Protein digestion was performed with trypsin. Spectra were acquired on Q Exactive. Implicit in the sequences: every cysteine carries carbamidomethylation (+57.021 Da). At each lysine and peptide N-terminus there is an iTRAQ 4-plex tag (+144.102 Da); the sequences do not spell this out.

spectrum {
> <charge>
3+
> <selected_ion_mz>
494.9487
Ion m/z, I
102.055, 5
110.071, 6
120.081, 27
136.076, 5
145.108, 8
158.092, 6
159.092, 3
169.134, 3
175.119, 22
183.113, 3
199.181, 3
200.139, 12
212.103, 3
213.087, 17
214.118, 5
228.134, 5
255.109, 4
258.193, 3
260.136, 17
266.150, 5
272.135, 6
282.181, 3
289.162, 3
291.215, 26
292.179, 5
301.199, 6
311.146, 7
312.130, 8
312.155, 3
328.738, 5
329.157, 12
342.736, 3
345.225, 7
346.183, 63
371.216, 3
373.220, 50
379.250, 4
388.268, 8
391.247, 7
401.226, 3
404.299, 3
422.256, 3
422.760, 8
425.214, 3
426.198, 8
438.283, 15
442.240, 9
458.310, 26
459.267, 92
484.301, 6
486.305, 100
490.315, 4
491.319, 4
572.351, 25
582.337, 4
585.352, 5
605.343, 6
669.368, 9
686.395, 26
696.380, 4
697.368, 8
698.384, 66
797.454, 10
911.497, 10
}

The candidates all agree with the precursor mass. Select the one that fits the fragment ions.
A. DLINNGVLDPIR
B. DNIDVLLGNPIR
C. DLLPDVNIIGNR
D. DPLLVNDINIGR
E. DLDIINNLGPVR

C, sequence DLLPDVNIIGNR. b and y ions matched to peaks: 4 for A, 2 for B, 12 for C, 6 for D and 3 for E.

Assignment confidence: 0.99
Peak assignments:
145.108 → intact tag
158.092 → y1-NH3
175.119 → y1
200.139 → internal NI-CO
213.087 → internal PD
214.118 → internal VN
228.134 → internal NI
260.136 → b1
272.135 → y2-NH3
289.162 → y2
312.155 → internal PDV
329.157 → y3-NH3
345.225 → a2
346.183 → y3
373.220 → b2
426.198 → internal PDVN
442.240 → y4-NH3
458.310 → a3
459.267 → y4
486.305 → b3
572.351 → y5
669.368 → y6-NH3
686.395 → y6
698.384 → b5
797.454 → b6
911.497 → b7